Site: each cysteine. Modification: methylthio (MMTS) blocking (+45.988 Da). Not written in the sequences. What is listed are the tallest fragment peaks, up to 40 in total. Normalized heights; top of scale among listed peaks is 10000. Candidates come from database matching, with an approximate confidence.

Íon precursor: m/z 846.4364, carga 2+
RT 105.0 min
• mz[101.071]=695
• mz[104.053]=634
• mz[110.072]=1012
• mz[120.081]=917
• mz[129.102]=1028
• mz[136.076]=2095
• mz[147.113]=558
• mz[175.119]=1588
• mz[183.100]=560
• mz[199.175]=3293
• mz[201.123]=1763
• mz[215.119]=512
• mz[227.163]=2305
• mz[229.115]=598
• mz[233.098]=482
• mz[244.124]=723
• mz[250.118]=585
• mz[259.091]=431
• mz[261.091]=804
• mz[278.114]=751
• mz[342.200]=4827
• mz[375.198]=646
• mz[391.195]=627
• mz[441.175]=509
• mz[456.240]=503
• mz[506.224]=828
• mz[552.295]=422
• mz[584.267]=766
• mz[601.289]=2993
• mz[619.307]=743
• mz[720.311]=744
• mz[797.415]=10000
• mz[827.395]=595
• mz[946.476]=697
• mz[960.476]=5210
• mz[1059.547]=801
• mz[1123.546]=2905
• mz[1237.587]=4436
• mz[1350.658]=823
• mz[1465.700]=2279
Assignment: IIDINYYPVPEAER
Chance of being right: 0.99
Mods: none; Chemical formula: C78H118N18O24; Calculated mass: 1690.8566 Da; Error: +1.0 ppm; Intensity explained: 69%; Cleavages seen: 9 of 13; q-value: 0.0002; Precursor neutral mass: 1690.858 Da; Residues the ladder does not order: P8-V9, P10-E11, A12-E13
Fragment assignments:
797.415,y7
960.476,y8
342.200,b3
1237.587,y10
601.289,y5
1123.546,y9
1465.700,y12
136.076,Imm-Y
175.119,y1
506.224,internal DINY
1350.658,y11
584.267,y5-NH3
278.114,internal NY
619.307,y10 2+
375.198,y3
391.195,internal INY
250.118,internal NY-CO
441.175,internal NYY
552.295,b5-NH3

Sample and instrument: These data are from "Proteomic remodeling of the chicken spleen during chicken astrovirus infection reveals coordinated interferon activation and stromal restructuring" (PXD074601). The sample under study is from Gallus gallus. Spleen homogenized in SDS buffer, FASP digestion with trypsin/LysC after TCEP reduction and MMTS alkylation; nanoAcquity UPLC RP-18 160 min gradient, Q Exactive, data-dependent top-12 MS/MS, label-free quantification. Recorded for this sample: strain: specific-pathogen-free White Leghorn; material: spleen; time: 4 days post-infection. Proteins were digested with trypsin. Instrument | Q Exactive.